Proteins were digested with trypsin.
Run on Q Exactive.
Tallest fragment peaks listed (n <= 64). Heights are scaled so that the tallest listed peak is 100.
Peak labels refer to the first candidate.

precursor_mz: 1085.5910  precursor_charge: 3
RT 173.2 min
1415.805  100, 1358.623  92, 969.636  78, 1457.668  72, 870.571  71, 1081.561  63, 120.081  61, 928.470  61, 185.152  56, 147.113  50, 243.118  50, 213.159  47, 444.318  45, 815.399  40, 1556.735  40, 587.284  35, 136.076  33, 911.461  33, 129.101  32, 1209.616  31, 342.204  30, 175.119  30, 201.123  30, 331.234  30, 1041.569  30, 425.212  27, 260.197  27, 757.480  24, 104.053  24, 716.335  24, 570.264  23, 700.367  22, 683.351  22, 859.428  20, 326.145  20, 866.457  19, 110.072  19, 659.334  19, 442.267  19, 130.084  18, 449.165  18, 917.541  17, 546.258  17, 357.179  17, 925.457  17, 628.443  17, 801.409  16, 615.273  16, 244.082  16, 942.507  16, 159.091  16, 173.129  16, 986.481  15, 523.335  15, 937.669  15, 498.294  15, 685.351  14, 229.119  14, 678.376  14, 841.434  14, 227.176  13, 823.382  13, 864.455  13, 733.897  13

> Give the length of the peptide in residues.
A total of 30 residues.

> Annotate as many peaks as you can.
147.113	y1
260.197	y2
331.234	y3
444.318	y4
628.443	y6
757.480	y7
870.571	y8
969.636	y9
1415.805	y13
213.159	b2
342.204	b3
587.284	b5
700.367	b6
815.399	b7
928.470	b8
1041.569	b9
129.101	y1-H2O
130.084	y1-NH3
570.264	b5-NH3
683.351	b6-NH3
911.461	b8-NH3
173.129	internal TV-CO
201.123	internal TV
227.176	internal LI
229.119	internal ID
357.179	internal LEN
104.053	immonium M

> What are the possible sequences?
VLENMIDLINQTVGDAISDMLVIEAILALK
Confidence in the match: near certain
Competing matches: none

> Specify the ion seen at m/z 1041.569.
The peak at m/z 1041.569 belongs to b9, i.e. the first 9 residues (VLENMIDLI), charge 1+.

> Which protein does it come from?
Phosphoacetylglucosamine mutase (PGM3, A0A8V0X823), residues 435 to 464.

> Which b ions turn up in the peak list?
b2, b3, b5, b6, b7, b8 and b9.

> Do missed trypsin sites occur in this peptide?
It has none.